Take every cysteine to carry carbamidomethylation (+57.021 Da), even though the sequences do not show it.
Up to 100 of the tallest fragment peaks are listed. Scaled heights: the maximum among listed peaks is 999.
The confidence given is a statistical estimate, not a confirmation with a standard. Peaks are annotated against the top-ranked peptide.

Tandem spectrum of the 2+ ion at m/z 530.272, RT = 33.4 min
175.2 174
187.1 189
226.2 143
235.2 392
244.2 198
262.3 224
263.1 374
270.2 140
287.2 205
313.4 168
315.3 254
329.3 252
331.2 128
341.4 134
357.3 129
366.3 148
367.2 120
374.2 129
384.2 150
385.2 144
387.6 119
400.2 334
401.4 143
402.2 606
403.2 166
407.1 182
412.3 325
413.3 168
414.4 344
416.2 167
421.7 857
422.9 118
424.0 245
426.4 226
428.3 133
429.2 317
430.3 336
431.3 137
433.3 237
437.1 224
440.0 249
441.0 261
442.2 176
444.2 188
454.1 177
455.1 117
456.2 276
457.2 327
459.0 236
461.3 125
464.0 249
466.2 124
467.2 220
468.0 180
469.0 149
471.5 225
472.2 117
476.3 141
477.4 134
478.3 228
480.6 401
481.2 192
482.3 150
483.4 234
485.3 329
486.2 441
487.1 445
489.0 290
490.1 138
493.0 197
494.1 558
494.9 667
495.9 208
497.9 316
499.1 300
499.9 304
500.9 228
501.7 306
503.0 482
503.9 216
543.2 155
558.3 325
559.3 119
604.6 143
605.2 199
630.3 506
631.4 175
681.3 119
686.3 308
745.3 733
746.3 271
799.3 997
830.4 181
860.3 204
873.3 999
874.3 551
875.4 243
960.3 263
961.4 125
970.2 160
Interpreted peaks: 175.2 y1 +R, 402.2 y3 +QV, 630.3 y5 +ID, 745.3 y6 +D, 873.3 y8 +GA, 480.6 y9++ +S, 187.1 b2 +VS, 244.2 b3 +G, 315.3 b4 +A, 430.3 b5 +D, 543.2 b6 +I, 384.2 y3-H2O, 403.2 y3 13C, 431.3 b5 13C, 631.4 y5 13C, 746.3 y6 13C, 874.3 y8 13C
Interpretation: VSGADIDQVR
Confidence in the match: confident
Competing matches: -
Mods: none; Formula: C43H74N14O17; Explained intensity: 23%; Bond coverage: 8 of 9; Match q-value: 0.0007; Species: Pseudomonas putida

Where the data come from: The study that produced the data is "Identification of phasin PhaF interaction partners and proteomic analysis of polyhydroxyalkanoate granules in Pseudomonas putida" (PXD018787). In terms of species, the sample is from Pseudomonas putida KT2440. The proteins were cleaved with trypsin. Setup: LTQ Orbitrap Velos, CID. Fragment m/z values are accurate only to about 0.5.